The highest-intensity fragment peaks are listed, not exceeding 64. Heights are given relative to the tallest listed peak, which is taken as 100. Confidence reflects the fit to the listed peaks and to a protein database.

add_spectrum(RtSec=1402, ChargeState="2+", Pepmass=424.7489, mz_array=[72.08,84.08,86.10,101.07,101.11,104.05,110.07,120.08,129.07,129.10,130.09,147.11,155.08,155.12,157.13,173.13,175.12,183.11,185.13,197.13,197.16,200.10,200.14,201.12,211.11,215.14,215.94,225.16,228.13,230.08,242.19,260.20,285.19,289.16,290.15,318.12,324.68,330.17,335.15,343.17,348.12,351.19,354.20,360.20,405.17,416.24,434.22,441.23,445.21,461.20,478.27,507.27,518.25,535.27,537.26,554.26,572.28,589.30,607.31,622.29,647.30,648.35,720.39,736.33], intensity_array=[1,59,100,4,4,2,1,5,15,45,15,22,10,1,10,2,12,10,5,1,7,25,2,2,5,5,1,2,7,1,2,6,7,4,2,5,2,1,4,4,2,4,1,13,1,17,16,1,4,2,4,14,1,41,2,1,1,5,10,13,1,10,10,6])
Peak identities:
  147.11 y1+ +K
  478.27 y4+ +TMV
  607.31 y5+ +E
  720.39 y6+ +I
  242.19 b2+ +KI
  129.10 y1-H2O+
  130.09 y1-NH3+
  589.30 y5-H2O+
  225.16 b2-NH3+
  354.20 b3-NH3+
  101.11 a1+
  416.24 precursor-NH3++
  461.20 int(ETMV)
  72.08 imm(V)
  84.08 imm(K-NH3)
  86.10 imm(L/I)
  104.05 imm(M)
Peptide matches:
1) KIETMVK (prob. 0.95)
Mods: none
Calculated monoisotopic mass: 847.4837 Da
Precursor error: -0.6 ppm
Matched intensity: 51%
Cleavages seen: 4 of 6
Residues whose order the peaks leave open: T4-V6
Likely also present: LNDFANR, charge 2, m/z 425.21; its peaks: y1+ 175.12, b2+ 228.13, y2+ 289.16, y3+ 360.20, y4+ 507.27, y5+ 622.29, y6+ 736.33

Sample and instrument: Derived from Nasonia vitripennis. Cleaved with trypsin. MS used: Q Exactive HF.